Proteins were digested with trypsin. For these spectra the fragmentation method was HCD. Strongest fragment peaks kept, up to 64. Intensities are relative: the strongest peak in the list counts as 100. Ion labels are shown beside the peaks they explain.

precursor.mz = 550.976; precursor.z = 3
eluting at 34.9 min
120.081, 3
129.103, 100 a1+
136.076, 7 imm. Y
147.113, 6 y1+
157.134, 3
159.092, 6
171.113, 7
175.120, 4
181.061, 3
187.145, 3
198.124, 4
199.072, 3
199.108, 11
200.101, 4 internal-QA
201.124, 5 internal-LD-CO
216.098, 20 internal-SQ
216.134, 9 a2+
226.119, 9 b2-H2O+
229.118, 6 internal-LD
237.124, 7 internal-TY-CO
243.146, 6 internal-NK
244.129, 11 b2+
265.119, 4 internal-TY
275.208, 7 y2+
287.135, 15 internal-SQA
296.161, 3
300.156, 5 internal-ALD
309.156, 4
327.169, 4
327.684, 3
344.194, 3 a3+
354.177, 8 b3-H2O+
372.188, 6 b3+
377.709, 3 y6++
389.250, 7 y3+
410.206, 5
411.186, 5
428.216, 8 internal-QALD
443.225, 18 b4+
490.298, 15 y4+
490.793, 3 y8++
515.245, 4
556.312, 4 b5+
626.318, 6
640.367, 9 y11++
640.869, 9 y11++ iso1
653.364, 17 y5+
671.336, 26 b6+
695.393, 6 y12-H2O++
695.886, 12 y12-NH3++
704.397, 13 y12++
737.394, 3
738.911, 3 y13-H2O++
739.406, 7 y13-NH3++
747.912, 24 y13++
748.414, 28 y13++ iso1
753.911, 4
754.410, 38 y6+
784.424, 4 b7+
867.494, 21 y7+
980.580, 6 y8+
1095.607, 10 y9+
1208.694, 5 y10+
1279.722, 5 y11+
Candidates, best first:
1. [Carbamidomethyl]-VSQALDILTYTNKK, probability 90%
Formula: C73H123N19O24; Calculated mass: 1649.8988 Da; Explained intensity: 86%; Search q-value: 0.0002; Order not fixed by the main ion series: none